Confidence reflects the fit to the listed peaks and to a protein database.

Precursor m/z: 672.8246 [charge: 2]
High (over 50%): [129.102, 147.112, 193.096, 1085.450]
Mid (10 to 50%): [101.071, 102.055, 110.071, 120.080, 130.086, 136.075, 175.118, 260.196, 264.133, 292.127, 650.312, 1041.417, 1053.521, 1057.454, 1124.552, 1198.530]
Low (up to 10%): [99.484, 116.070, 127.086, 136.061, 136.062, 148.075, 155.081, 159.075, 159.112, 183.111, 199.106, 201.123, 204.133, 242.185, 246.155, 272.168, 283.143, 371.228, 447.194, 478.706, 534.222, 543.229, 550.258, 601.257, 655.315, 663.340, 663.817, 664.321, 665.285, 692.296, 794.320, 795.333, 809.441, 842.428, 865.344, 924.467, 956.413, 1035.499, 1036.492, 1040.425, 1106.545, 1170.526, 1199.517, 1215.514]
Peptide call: (+57.02)-YAEDRYTEIK (0.85)
Precursor error: -0.8 ppm
Share of listed intensity explained: 76%
Bond coverage: 8 of 9
Organism: Phaeodactylum tricornutum
Observed mass: 1343.635 Da
Residues the ladder does not order: Y6-T7
What each peak is: 102.055 [Imm-E], 129.102 [y1-H2O], 130.086 [y1-NH3], 136.075 [Imm-Y], 147.112 [y1], 193.096 [a1], 242.185 [y2-H2O], 260.196 [y2], 264.133 [a2], 292.127 [b2], 371.228 [y3-H2O], 478.706 [b7(2+)], 534.222 [b8-H2O(2+)], 543.229 [b8(2+)], 550.258 [RYTE internal], 663.817 [p-H2O(2+)], 692.296 [b5], 809.441 [y6], 924.467 [y7], 956.413 [b7], 1035.499 [y8-H2O], 1036.492 [y8-NH3], 1053.521 [y8], 1057.454 [a8], 1085.450 [b8], 1106.545 [y9-H2O], 1124.552 [y9], 1198.530 [b9]

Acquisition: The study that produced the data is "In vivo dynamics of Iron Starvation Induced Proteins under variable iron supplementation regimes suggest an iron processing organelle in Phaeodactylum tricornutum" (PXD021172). The origin of the sample is Phaeodactylum tricornutum. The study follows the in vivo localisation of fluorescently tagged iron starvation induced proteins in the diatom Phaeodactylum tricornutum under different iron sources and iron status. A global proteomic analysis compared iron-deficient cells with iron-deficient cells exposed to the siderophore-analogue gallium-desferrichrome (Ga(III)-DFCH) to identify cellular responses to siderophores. The sample: material: cells. The digestion used trypsin. Tandem mass spectra were obtained on Q Exactive Plus.